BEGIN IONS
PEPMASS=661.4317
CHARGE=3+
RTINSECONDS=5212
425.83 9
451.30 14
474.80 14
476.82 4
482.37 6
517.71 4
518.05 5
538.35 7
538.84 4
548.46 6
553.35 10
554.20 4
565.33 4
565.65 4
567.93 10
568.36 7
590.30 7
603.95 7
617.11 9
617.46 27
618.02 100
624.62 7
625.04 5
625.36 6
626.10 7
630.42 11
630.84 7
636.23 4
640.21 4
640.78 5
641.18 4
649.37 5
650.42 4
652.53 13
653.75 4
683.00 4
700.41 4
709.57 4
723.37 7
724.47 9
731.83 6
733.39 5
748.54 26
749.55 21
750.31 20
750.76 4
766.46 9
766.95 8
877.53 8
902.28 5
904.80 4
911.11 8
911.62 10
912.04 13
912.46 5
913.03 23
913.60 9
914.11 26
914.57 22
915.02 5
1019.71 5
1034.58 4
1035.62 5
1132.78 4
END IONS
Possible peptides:
1. [TMTpro]-K[TMTpro]LLAAEPLSK[TMTpro] (prob. 99%)
Mods: a TMTpro tag on the N-terminus, a TMTpro tag on K1 and a TMTpro tag on K10; Precursor mass error: -1.2 ppm; Matched intensity: 34%; Backbone bonds with an ion: 7 of 9; From protein: Procollagen galactosyltransferase 1 (COLGALT1, Q8NBJ5); Species: Homo sapiens; Observed mass: 1981.273 Da; Residues the ladder does not order: K1-L2, P7-L8
Annotated peaks: b2^2+ at 425.83; y1 at 451.30; y6^2+ at 474.80; y2 at 538.35; b5^2+ at 553.35; b6^2+ at 618.02; a1 at 709.57; y4 at 748.54; b9^2+ at 766.46; y5 at 877.53; y7 at 1019.71; b4 at 1034.58; y8 at 1132.78

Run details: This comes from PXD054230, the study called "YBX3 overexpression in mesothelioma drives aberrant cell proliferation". The sample derives from Homo sapiens. Conditions of this sample: material: cultured cells; mixed conditions: mesothelioma patient-derived cell lines 7T, 8T, 13T and healthy primary control cells. Digestion enzyme: trypsin. Fragmentation: CID; instrument: Orbitrap Fusion Lumos. Fragment tolerance: 0.5 m/z.